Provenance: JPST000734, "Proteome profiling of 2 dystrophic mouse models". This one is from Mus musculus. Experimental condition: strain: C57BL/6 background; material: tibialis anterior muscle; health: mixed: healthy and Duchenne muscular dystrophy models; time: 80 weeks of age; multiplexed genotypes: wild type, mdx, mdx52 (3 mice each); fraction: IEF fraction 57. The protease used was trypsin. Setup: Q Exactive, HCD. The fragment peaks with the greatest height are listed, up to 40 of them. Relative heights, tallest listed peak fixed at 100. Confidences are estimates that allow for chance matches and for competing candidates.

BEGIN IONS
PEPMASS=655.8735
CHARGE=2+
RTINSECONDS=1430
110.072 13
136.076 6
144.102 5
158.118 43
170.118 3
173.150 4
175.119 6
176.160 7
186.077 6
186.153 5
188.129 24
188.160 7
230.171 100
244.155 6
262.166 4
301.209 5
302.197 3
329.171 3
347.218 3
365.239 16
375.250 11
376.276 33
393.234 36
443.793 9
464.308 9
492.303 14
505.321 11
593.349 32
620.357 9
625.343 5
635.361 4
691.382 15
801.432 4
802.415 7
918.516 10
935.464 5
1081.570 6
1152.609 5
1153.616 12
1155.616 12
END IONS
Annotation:
136.076 → imm. Y
230.171 → cleaved tag
365.239 → a1
376.276 → y1
393.234 → b1
464.308 → a2
492.303 → b2
505.321 → y2
620.357 → b3
691.382 → y4
801.432 → y5-H2O
802.415 → y5-NH3
918.516 → y6
935.464 → b6
Candidate: [TMT6plex]-YVQGEEK[TMT6plex], 98%
Mods: a TMT 6/10/11-plex tag on the N-terminus and a TMT 6/10/11-plex tag on K7 | Elemental formula: C53[13C]8H97N11[15N]2O18 | Theoretical neutral mass: 1309.7284 Da | Precursor mass error: +3.1 ppm | Intensity explained: 53% | From protein: Cardiac-enriched FHL2-interacting protein (CEFIP, D3Z1D3) | Species: Mus musculus | Residues the ladder does not order: G4-E5